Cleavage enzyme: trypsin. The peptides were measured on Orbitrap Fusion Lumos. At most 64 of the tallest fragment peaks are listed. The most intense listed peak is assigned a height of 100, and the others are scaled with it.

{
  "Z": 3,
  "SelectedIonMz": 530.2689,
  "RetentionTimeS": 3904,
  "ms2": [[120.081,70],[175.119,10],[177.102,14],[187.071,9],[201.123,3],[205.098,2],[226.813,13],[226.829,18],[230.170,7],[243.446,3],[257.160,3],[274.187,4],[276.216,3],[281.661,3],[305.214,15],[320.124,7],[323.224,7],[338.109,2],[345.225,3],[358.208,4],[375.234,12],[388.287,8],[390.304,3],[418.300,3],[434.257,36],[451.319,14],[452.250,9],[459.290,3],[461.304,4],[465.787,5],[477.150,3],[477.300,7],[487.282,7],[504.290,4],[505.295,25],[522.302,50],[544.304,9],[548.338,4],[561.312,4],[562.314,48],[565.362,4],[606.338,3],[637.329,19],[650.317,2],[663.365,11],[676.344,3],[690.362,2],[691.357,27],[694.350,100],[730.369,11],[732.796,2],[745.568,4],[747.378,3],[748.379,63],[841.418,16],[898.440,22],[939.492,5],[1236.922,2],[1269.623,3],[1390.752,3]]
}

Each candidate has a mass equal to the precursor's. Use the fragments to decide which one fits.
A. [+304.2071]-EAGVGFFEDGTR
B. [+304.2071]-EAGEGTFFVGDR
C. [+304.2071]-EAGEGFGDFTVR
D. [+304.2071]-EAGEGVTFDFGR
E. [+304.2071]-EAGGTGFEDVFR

It's C: [+304.2071]-EAGEGFGDFTVR. Series b and y, matched ions: 4 for A, 8 for B, 13 for C, 8 for D and 4 for E.

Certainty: 99%
Annotated peaks: 694.350 -> y6, 120.081 -> immonium F, 748.379 -> b5, 522.302 -> y4, 562.314 -> b3, 434.257 -> b1, 691.357 -> b4, 505.295 -> b2, 898.440 -> y8, 637.329 -> y5, 841.418 -> y7, 305.214 -> whole tag, 177.102 -> GF-CO internal, 375.234 -> y3, 730.369 -> b5-H2O, 663.365 -> a4, 175.119 -> y1, 187.071 -> GE internal, 544.304 -> b3-H2O, 487.282 -> b2-H2O, 320.124 -> FGD internal, 477.300 -> a2, 358.208 -> y3-NH3, 504.290 -> y4-H2O, 274.187 -> y2, 257.160 -> y2-NH3, 201.123 -> TV internal, 676.344 -> y6-H2O, 205.098 -> GF internal